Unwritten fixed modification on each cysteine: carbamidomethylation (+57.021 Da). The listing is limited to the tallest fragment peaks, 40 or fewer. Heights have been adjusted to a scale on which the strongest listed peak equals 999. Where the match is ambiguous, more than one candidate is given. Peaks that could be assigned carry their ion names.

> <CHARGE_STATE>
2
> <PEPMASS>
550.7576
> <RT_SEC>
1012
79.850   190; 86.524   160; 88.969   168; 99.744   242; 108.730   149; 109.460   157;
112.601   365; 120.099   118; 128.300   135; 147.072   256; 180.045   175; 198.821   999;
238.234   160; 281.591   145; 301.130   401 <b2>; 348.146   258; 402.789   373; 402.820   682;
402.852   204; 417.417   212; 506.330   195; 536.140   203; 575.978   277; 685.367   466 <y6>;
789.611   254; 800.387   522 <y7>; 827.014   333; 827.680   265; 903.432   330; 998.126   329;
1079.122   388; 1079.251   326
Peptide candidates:
- YHDTPPSQR, probable
Formula: C47H69N15O16; Theoretical neutral mass: 1099.5047 Da; Precursor mass error: -3.7 ppm; Backbone bonds with an ion: 2 of 8; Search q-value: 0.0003; Protein: Putative p30 dbc protein (G4VSY1); Taxon: Schistosoma mansoni; Observed mass: 1099.501 Da; Residues the ladder does not order: Y1-H2, T4-R9

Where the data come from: Origin (species): Schistosoma mansoni. Dissected worm fragments were sonicated, denatured with RapiGest, reduced, alkylated and trypsin-digested; 700 ng of peptides per run were separated over a 90 min gradient on a Q Exactive HF in positive mode with Top16 DDA. Sample details: material: esophageal fragment of adult worm; time: adult, 45 days after mouse infection. Digest: trypsin. What were the spectra measured on? Q Exactive HF.